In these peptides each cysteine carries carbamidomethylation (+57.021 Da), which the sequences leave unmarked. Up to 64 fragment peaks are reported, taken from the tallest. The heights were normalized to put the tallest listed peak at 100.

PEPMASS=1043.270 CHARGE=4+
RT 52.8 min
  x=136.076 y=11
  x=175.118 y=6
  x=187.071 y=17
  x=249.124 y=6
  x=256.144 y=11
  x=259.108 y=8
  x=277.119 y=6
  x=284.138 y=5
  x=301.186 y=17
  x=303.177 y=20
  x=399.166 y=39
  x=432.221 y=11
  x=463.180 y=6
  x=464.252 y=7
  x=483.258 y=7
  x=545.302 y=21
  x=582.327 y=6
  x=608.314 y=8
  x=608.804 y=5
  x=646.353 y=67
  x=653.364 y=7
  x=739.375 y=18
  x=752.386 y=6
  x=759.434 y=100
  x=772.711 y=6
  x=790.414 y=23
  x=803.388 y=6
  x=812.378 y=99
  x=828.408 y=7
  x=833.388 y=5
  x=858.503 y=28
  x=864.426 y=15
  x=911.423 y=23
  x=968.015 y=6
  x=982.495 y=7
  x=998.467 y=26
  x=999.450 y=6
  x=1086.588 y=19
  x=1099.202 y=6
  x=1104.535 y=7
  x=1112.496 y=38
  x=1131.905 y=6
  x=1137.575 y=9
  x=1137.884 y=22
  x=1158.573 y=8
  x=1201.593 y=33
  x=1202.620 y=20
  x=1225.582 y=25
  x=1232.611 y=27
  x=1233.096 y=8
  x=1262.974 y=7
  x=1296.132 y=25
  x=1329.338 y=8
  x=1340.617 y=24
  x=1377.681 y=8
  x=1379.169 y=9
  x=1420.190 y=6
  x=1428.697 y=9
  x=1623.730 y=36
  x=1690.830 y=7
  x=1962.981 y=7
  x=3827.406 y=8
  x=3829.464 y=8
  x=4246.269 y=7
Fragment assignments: {"y1 +R": 175.118, "y2 +Q": 303.177, "y3 +E": 432.221, "y4 +L": 545.302, "y5 +T": 646.353, "y6 +L": 759.434, "y7 +V": 858.503, "y10 +DNN(+0.98)": 1202.620, "y18²⁺": 1104.535, "y30²⁺": 1690.830, "y34³⁺": 1262.974, "y37³⁺ +AGA": 1329.338, "b6": 483.258, "b7 +V": 582.327, "b8 +A": 653.364, "b9 +H": 790.414, "b21": 1962.981, "b24²⁺ +PQQ": 1158.573, "b24³⁺": 772.711, "b26²⁺ +FQ": 1296.132, "b26³⁺": 864.426, "b27²⁺ +Y": 1377.681, "b33³⁺": 1137.884, "b14-H2O²⁺": 608.314, "imm. Y": 136.076}
Ranking:
  PSAGAVVAHPTSGTISSASFHPQQFQYTLDNN(+0.98)VLTLEQR	40%
  PSAGAVVAHPTSGTISSASFHPQQFQYTLDN(+0.98)NVLTLEQR	30%
  PSAGAVVAHPTSGTISSASFHPQQFQ(+0.98)YTLDNNVLTLEQR	10%
  PSAGAVVAHPTSGTISSASFHPQQFQYTLDNNVLTLEQR with an M+1 precursor	5%
Protein match: Phytanoyl-CoA dioxygenase, peroxisomal (PHYH, O14832); Organism: Homo sapiens; Precursor neutral mass: 4169.051 Da

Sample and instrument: Sample species: Homo sapiens. The digest was prepared with trypsin. The technique used to fragment the peptides was HCD.